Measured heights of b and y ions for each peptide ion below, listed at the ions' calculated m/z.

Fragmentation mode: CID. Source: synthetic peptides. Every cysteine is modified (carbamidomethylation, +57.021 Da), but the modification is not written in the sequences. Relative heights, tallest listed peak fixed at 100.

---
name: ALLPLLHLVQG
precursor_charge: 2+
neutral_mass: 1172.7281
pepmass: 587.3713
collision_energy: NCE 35
productMz: [185.128,204.098,298.213,303.166,438.769,485.826,495.311,508.349,549.855,551.853,553.309,621.433,666.393,758.492,871.576,876.530,970.645,989.614]
h: [5,10,14,2,26,8,28,3,100,2,4,4,2,2,5,62,53,5]
ann: ["b2","y2","b3","y3","y8(2+)","b9(2+)","y9(2+)","b5","b10(2+)","y10(2+)","y5","b6","y6","b7","b8","y8","b9","y9"]

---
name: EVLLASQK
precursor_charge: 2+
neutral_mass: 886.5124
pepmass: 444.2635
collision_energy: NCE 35
productMz: [147.113,229.118,275.171,330.208,342.202,362.203,433.241,455.286,526.324,546.325,659.409]
h: [1,6,2,14,3,51,100,2,1,22,19]
ann: ["y1","b2","y2","y6(2+)","b3","y3","y4","b4","b5","y5","y6"]

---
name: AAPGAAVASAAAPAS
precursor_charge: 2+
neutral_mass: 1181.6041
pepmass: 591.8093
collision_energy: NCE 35
productMz: [240.134,274.140,345.177,368.193,416.214,439.230,487.251,538.298,574.283,609.336,645.320,696.367,744.389,767.405,815.426,838.442,909.479,1077.569]
h: [2,52,31,5,6,8,10,40,22,20,38,11,6,12,5,56,100,2]
ann: ["b3","y3","y4","b5","y5","b6","y6","b7","y7","b8","y8","b9","y9","b10","y10","b11","b12","b14"]

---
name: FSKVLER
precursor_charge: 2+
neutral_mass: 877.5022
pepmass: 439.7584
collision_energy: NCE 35
productMz: [175.119,235.108,304.162,322.708,363.203,366.224,417.246,462.271,516.314,575.355,644.409,704.398,731.441]
h: [15,10,11,75,11,52,71,24,100,5,40,9,13]
ann: ["y1","b2","y2","y5(2+)","b3","y6(2+)","y3","b4","y4","b5","y5","b6","y6"]

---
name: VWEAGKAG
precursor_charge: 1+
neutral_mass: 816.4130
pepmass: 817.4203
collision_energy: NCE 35
productMz: [275.171,286.155,332.193,403.230,415.198,486.235,532.273,543.256,671.351,718.352,742.388]
h: [2,8,5,6,10,12,5,16,22,2,100]
ann: ["y3","b2","y4","y5","b3","b4","y6","b5","b6","y7","b7"]

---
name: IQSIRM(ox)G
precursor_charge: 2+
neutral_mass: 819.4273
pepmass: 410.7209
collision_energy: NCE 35
productMz: [242.150,329.182,354.179,373.205,379.176,492.260,579.292,598.367,707.350]
h: [37,4,7,2,12,7,100,1,5]
ann: ["b2","b3","y6(2+)","b6(2+)","y3","y4","y5","b5","y6"]

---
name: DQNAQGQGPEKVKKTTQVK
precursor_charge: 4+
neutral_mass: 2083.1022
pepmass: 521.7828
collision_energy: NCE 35
productMz: [244.093,429.173,509.967,552.653,570.964,576.335,577.265,614.253,643.396,646.673,671.906,764.446]
h: [5,2,11,4,1,8,15,100,2,4,4,2]
ann: ["b2","b4","y14(3+)","y15(3+)","b16(3+)","y5","b11(2+)","b6","y11(2+)","b18(3+)","y12(2+)","y14(2+)"]

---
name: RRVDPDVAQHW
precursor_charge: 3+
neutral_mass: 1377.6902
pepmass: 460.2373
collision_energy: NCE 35
productMz: [157.108,205.097,206.643,264.156,342.156,370.196,519.278,527.305,587.807,640.320,852.400]
h: [2,2,2,100,3,8,21,3,15,3,27]
ann: ["b2(2+)","y1","b3(2+)","b4(2+)","y2","b6(2+)","b9(2+)","b4","b10(2+)","y5","y7"]

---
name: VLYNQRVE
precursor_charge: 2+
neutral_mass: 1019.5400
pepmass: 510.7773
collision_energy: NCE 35
productMz: [148.060,213.160,247.129,376.223,387.716,403.230,404.701,437.251,461.243,490.266,531.289,618.325,645.331,774.426,808.395,873.494,921.479]
h: [2,29,6,8,6,12,45,26,14,5,13,3,32,8,100,11,3]
ann: ["y1","b2","y2","b3","b6(2+)","y3","y6(2+)","b7(2+)","y7(2+)","b4","y4","b5","y5","b6","y6","b7","y7"]

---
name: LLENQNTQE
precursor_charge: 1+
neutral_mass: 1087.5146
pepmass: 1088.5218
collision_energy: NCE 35
productMz: [356.218,377.167,470.261,491.210,598.320,619.268,712.362,733.311,813.410,862.354,941.469,975.438]
h: [6,3,8,12,41,28,36,64,44,33,100,3]
ann: ["b3","y3","b4","y4","b5","y5","b6","y6","b7","y7","b8","y8"]

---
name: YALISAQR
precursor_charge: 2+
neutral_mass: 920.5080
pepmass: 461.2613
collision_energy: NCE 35
productMz: [175.119,235.108,303.178,344.211,348.192,374.215,548.308,574.331,619.345,687.415,747.404,758.452]
h: [12,61,20,16,70,20,7,79,3,100,4,6]
ann: ["y1","b2","y2","y6(2+)","b3","y3","b5","y5","b6","y6","b7","y7"]

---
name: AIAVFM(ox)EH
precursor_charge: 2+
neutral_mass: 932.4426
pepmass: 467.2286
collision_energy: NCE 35
productMz: [156.077,185.128,256.166,285.119,339.649,355.234,375.168,432.155,502.302,579.223,649.338,678.292,749.329,778.380]
h: [18,32,22,2,1,28,20,16,4,61,2,31,100,6]
ann: ["y1","b2","b3","y2","y5(2+)","b4","y6(2+)","y3","b5","y4","b6","y5","y6","b7"]

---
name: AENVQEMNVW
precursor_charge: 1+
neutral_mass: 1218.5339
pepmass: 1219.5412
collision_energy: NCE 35
productMz: [671.299,678.292,802.340,806.350,916.383,1015.451]
h: [3,1,7,2,6,100]
ann: ["b6","y5","b7","y6","b8","b9"]